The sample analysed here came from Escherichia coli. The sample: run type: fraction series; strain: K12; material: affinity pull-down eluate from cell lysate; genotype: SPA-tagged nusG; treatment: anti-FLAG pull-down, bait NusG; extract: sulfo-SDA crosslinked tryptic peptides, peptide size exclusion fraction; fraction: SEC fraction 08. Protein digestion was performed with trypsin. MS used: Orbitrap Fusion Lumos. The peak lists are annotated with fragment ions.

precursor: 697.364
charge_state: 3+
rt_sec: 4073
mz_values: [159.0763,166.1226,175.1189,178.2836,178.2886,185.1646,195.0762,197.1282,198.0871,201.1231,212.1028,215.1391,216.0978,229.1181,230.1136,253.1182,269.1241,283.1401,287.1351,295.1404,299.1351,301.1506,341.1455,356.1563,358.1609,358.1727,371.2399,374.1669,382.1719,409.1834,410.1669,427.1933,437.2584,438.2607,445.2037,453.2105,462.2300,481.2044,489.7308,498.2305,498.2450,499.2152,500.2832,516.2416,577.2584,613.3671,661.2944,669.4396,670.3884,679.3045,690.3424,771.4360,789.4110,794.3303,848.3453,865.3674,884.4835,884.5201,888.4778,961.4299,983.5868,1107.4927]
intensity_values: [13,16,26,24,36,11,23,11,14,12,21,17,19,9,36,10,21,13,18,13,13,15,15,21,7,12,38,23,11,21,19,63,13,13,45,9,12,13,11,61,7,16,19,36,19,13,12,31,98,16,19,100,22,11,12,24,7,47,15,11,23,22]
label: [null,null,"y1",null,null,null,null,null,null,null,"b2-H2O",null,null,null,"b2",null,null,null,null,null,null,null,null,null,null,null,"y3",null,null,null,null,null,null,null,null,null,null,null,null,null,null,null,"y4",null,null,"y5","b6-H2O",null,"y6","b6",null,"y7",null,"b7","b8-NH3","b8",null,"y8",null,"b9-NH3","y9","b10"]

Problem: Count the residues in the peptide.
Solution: It contains 19 residues.

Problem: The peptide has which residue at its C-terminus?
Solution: That is arginine (R).

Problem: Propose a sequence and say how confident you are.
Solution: TQTYNADAIEVLTGLEPVR, firm, 98%